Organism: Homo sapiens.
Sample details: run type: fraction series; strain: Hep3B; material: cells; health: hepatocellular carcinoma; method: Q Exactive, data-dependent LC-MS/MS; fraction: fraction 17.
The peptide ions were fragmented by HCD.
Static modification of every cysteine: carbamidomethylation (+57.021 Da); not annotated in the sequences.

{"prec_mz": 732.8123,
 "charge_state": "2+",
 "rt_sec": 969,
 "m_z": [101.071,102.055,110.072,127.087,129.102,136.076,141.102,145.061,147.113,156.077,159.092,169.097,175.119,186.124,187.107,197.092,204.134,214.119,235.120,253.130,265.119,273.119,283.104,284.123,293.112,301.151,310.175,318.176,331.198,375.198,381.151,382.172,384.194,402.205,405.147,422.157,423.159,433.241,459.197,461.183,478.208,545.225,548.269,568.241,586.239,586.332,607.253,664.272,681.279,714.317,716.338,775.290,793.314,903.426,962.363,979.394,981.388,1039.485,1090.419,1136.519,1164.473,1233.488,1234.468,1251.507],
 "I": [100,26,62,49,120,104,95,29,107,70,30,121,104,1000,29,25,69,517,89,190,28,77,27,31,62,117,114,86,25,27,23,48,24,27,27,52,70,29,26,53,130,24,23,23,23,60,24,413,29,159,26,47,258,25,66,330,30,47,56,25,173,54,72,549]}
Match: NVSGQWEGECNGK (99%)
Modified residues: only the fixed ones
Elemental formula: C59H89N19O23S
Theoretical neutral mass: 1463.6099 Da
Backbone bonds with an ion: 10 of 12
Protein: Adapter molecule crk (CRK, P46108)
Protein positions: 270-282
Measured neutral mass: 1463.610 Da
Residues the ladder does not order: N1-V2, G4-Q5
Identified fragments: 101.071 [imm Q], 102.055 [imm E], 129.102 [y1-H2O], 145.061 [SG internal], 147.113 [y1], 159.092 [imm W], 186.124 [a2], 187.107 [y2-NH3], 197.092 [b2-NH3], 204.134 [y2], 214.119 [b2], 273.119 [SGQ internal], 284.123 [b3-NH3], 301.151 [b3], 318.176 [y3], 459.197 [SGQW internal], 461.183 [y4-NH3], 478.208 [y4], 545.225 [y9-H2O^2], 607.253 [y5], 664.272 [y6], 793.314 [y7], 962.363 [y8-NH3], 979.394 [y8], 1090.419 [y9-NH3], 1164.473 [y10], 1233.488 [y11-H2O], 1251.507 [y11]